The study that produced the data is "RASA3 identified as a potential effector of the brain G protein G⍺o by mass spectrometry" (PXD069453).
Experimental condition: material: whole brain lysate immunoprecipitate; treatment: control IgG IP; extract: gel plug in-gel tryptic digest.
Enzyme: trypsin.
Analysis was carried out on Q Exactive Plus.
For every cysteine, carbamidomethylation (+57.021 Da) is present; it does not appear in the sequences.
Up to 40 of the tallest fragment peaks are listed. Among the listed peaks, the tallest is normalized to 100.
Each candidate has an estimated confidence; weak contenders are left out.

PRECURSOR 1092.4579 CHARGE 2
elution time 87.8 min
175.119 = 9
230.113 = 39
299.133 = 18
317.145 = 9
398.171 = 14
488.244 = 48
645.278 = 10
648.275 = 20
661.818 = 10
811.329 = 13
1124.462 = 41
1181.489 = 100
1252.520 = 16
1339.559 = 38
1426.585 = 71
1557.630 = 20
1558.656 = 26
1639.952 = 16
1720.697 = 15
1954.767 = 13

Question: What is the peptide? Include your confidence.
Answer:
- TQSFYMSSAGPSEYCPSER: 99%

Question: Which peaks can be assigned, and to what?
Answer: 175.119 [y1], 230.113 [b2], 299.133 [b3-H2O], 317.145 [b3], 398.171 [internal SFY], 488.244 [y4], 648.275 [y5], 811.329 [y6], 1124.462 [y9], 1181.489 [y10], 1252.520 [y11], 1339.559 [y12], 1426.585 [y13], 1557.630 [y14], 1720.697 [y15], 1954.767 [y17]

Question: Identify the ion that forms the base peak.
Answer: The peak at m/z 1181.489 is the ion y10, which here means the last 10 residues (GPSEYCPSER), charge 1+.